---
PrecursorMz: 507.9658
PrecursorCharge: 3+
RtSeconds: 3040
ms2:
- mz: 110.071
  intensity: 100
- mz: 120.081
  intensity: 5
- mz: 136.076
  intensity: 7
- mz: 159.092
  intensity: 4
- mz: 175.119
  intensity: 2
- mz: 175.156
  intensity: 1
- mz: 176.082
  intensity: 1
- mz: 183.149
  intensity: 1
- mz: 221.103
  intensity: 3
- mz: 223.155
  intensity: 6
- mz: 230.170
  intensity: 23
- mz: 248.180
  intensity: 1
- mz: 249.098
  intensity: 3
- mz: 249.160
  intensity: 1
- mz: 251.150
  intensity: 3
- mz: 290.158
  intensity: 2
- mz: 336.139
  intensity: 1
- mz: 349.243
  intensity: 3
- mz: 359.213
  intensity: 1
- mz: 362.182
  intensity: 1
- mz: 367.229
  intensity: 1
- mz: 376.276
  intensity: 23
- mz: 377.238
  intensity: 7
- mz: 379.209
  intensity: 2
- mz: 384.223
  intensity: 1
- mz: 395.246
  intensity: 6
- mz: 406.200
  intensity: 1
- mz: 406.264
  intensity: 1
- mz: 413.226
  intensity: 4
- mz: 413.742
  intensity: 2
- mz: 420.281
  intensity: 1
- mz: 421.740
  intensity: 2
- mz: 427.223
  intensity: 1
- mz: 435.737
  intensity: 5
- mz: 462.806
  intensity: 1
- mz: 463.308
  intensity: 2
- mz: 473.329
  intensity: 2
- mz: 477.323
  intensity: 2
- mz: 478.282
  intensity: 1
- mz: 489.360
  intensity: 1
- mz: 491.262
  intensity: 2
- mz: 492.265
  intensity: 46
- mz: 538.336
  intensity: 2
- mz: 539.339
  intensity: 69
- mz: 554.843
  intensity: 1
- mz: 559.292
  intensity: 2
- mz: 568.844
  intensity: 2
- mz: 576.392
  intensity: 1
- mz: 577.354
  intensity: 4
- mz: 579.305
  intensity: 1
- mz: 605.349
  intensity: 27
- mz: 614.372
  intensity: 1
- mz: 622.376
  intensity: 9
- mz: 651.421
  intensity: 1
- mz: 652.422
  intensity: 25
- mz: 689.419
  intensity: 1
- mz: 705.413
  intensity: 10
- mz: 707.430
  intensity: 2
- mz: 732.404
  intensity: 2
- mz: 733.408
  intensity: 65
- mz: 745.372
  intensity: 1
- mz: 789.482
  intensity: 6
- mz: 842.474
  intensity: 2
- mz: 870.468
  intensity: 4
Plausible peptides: {"[+229.1629]-FDIQHIYK[+229.1629]": "almost certain"}
Modified residues: a TMT 6/10/11-plex tag on the N-terminus and a TMT 6/10/11-plex tag on K8
Calculated mass: 1520.8757 Da
Error: -0.1 ppm
Bonds covered: 7 of 7
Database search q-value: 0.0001
Organism: Mus musculus
Neutral mass: 1520.876 Da
Residues the ladder does not order: none
Ions assigned: 110.071 [immonium H], 120.081 [immonium F], 136.076 [immonium Y], 223.155 [int(HI-CO)], 230.170 [tag ion], 251.150 [int(HI)], 349.243 [a1+], 376.276 [y1+], 377.238 [b1+], 379.209 [int(IQH)], 395.246 [y4++], 427.223 [b5-NH3++], 435.737 [b5++], 492.265 [b2+], 539.339 [y2+], 577.354 [a3+], 605.349 [b3+], 652.422 [y3+], 705.413 [a4+], 733.408 [b4+], 789.482 [y4+], 842.474 [a5+], 870.468 [b5+]

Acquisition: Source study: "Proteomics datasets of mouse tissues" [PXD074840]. The sample under study is from Mus musculus. Conditions of this sample: strain: C57BL/6N; sex: male and female mixed in TMT set. Enzymatic digestion was performed using trypsin. Data were collected with HCD fragmentation on Orbitrap Exploris 240.